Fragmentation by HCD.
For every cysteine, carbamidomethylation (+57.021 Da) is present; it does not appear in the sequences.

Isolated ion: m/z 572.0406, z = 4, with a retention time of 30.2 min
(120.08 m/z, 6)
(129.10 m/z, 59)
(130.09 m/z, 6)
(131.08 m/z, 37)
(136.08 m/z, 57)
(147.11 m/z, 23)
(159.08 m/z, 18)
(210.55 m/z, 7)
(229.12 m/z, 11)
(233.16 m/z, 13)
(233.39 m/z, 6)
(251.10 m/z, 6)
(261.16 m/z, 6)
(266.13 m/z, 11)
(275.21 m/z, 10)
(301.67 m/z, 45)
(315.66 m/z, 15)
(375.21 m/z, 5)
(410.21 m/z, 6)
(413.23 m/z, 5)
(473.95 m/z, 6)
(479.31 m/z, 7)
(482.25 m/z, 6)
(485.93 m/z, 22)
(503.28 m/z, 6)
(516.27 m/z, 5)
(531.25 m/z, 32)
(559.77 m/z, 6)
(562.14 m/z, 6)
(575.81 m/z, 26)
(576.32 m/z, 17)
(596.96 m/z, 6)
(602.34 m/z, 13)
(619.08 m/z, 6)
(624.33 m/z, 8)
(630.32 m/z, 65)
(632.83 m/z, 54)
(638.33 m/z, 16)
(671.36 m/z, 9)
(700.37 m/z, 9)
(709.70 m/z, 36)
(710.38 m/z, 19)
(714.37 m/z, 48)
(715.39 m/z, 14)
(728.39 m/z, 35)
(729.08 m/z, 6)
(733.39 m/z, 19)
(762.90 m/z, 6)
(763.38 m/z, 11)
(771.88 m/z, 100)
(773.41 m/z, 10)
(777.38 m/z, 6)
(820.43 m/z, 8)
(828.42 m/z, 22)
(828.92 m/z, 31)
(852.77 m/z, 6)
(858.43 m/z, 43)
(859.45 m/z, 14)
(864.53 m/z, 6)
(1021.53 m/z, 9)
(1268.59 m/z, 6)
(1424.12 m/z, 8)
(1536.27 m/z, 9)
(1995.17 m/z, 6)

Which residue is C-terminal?
Residue: lysine (K).

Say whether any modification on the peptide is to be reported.
No modifications to list.

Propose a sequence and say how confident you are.
SADRTVIDYNGERTLDGFKK
How sure: very strong

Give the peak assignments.
147.11 y1
275.21 y2
575.81 y10^2
632.83 y11^2
714.37 y12^2
771.88 y13^2
828.42 y14^2
671.36 y17^3
709.70 y18^3
159.08 b2
531.25 b5
266.13 b5^2
630.32 b6
315.66 b6^2
858.43 b8
129.10 y1-H2O
130.09 y1-NH3
624.33 y11-NH3^2
131.08 a2
229.12 ID internal
120.08 immonium F
136.08 immonium Y
828.92 y14^2 M+1